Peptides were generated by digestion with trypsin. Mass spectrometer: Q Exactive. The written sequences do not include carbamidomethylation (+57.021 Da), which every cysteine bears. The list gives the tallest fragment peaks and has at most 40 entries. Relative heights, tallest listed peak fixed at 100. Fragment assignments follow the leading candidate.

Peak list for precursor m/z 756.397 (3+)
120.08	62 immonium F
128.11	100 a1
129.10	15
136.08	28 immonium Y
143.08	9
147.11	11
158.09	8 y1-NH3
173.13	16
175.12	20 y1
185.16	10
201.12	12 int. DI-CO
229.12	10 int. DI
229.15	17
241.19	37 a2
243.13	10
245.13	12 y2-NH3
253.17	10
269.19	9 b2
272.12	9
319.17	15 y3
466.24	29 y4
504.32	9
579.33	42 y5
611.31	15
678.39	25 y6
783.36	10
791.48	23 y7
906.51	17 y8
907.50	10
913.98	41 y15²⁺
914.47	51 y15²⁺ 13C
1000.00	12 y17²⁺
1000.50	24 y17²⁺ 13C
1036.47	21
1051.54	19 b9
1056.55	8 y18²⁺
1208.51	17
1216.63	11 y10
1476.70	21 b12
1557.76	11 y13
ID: [+42.0106]-ILGDIRPEDYFDLVLFGSR
Posterior probability: 85%
Alternatives: nothing close
Molecular formula: C105H159N25O31; Matched intensity: 77%; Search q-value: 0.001; Observed mass: 2266.169 Da; Stretches of unproven order: G3-D4, I5-R6, P7-D9, Y10-F11, G17-S18